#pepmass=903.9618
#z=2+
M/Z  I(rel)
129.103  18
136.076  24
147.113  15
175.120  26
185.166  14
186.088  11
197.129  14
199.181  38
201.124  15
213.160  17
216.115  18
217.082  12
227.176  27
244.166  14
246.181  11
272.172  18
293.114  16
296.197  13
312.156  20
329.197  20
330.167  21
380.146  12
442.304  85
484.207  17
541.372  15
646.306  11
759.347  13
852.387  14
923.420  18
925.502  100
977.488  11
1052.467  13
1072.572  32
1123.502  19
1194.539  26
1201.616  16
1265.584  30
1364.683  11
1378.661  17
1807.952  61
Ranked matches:
  LLSEYEFPGDDVPVVK: 0.99
Mods: none | Formula: C84H127N17O27 | Calculated mass: 1805.9087 Da | Error: +0.2 ppm | Bond coverage: 9 of 15 | Source protein: Elongation factor Tu (tuf2, A0ABY3Z539) | Position in protein: 159-174 | Protein's organism: Streptomyces rimosus | Residues the ladder does not order: S3-E4, P8-D11, P13-V14
Peak identities:
y9: 925.502
y4: 442.304
a2: 199.181
y10: 1072.572
b2: 227.176
immonium Y: 136.076
internal LSE: 330.167
internal DVP: 312.156
y1-H2O: 129.103
internal PGDDV: 484.207
internal EY: 293.114
y11: 1201.616
y5: 541.372
y1: 147.113
internal LS: 201.124
internal VP: 197.129
b3-H2O: 296.197
internal SE: 217.082
internal SEY: 380.146
y2: 246.181
y12: 1364.683

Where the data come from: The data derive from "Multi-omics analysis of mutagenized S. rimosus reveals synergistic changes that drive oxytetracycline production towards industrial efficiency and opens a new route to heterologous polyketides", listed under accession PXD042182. The sample was taken from Streptomyces rimosus subsp. rimosus. The proteins were cleaved with trypsin. These spectra were measured on Q Exactive HF. Fragment m/z values are singly charged equivalents where a charge could be assigned, and as recorded otherwise.